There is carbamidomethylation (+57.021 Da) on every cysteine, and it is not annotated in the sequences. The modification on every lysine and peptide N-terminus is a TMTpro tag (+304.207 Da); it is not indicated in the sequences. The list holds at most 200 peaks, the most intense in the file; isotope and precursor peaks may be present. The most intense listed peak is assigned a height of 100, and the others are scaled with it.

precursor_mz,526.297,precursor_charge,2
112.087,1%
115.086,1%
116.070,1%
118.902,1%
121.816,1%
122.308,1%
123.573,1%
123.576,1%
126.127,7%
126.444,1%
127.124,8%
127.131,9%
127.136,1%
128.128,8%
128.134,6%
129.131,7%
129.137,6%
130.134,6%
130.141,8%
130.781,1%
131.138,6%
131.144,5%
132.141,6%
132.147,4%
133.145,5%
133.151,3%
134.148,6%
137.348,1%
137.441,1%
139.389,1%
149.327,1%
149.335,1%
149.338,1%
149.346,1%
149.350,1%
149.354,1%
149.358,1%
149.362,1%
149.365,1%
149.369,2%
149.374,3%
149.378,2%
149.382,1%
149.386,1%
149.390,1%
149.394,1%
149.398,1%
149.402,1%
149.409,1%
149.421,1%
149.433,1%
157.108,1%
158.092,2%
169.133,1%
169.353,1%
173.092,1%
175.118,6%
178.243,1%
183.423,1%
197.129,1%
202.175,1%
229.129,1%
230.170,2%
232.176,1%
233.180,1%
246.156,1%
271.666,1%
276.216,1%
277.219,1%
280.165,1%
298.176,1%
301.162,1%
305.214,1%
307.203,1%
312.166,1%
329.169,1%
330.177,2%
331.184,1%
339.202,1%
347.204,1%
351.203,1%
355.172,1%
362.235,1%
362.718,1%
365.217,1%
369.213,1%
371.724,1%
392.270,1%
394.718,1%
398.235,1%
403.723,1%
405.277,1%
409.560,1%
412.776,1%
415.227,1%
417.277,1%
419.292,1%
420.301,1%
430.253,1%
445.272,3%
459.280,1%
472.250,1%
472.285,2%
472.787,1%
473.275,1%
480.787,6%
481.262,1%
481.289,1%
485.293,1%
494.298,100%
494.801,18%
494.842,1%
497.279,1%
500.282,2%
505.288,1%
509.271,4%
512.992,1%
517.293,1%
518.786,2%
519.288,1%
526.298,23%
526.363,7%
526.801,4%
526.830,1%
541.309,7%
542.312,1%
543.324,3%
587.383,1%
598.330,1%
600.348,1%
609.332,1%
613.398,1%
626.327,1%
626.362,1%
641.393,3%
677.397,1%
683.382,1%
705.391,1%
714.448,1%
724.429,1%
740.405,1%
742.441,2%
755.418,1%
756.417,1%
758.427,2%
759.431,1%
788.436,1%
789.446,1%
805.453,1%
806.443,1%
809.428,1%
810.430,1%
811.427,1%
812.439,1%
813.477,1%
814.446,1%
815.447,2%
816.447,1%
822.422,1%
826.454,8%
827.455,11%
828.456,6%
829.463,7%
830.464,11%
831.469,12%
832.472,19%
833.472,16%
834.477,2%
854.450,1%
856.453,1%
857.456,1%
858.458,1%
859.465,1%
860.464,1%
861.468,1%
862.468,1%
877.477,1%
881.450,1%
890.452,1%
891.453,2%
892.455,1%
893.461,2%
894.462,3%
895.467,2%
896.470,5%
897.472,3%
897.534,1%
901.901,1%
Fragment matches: y1 +R at 175.12; y2 +A at 246.16; y3 +T at 347.20; y5 +PV at 543.32; b1 +G at 362.24; b2 +M(+15.99) at 509.27; b4 +PV at 705.39; b5 +T at 806.44; b6 +A at 877.48; y1-H2O at 157.11; y1-NH3 at 158.09; y2-NH3 at 229.13; y3-NH3 at 330.18; y6-CH4SO at 626.36; b2-CH4SO at 445.27; b4-CH4SO at 641.39; b5-CH4SO at 742.44; b5-H2O at 788.44; b6-CH4SO at 813.48; a4 at 677.40; p-CH4SO^2+ at 494.30; p-H2O^2+ at 517.29; p^2+ at 526.30; immonium R-NH3 at 112.09; cleaved tag at 305.21; reporter ion at 126.13; reporter ion at 127.12; reporter ion at 127.13; reporter ion at 127.14; reporter ion at 128.13; reporter ion at 128.13; reporter ion at 129.13; reporter ion at 129.14; reporter ion at 130.13; reporter ion at 130.14; reporter ion at 131.14; reporter ion at 131.14; reporter ion at 132.14; reporter ion at 132.15; reporter ion at 133.15; reporter ion at 133.15; reporter ion at 134.15; p-CH4SO^2+ isotope at 494.80; p^2+ isotope at 526.80
Match: GM(+15.99)PVTAR
How sure: high
Also possible: -
Modifications: oxidation on M2; Chemical formula: C38[13C]7H79N11[15N]2O13S; Calculated monoisotopic mass: 1050.5817 Da; Share of listed intensity explained: 57%; Cleavages seen: 5 of 6; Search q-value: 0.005; Source protein: Peroxiredoxin-6 (PRDX6, P30041); Position in protein: 126-132; Observed mass: 1050.579 Da

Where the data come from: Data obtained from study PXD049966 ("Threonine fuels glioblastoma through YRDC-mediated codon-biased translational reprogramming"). Biological source: Homo sapiens. Sample conditions: strain: GSC456; material: glioblastoma stem cells; health: glioblastoma; fraction: 04. Digested with trypsin. Spectra were acquired by HCD fragmentation; the instrument was Orbitrap Fusion Lumos.